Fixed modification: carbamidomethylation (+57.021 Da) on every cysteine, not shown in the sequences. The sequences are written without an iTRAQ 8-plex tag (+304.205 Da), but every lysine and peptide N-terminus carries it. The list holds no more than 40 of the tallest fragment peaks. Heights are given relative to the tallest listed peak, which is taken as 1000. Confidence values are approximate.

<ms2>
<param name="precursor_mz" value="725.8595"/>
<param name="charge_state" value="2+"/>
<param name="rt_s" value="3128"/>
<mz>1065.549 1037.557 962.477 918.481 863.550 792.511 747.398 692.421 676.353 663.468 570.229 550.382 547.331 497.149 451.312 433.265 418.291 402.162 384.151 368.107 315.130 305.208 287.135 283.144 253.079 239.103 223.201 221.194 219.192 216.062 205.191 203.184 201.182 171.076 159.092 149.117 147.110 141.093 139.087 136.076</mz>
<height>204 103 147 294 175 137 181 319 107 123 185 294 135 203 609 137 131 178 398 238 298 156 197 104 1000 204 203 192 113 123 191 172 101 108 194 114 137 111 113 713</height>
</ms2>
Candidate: LEAEGGGFFYG [0.70]
Measured neutral mass: 1449.704 Da
Annotated peaks:
| m/z | ion |
|---|---|
| 136.076 | imm(Y) |
| 918.481 | b7 |
| 239.103 | y2 |
| 1065.549 | b8 |
| 547.331 | b2 |
| 418.291 | b1 |
| 1037.557 | a8 |

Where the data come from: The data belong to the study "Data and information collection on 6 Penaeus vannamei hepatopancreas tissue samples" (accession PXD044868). Sample from Penaeus vannamei. Conditions of this sample: material: hepatopancreas; treatment: white spot syndrome virus infection; time: 12 h post infection. Proteolytic enzyme: trypsin. Run on Q Exactive HF.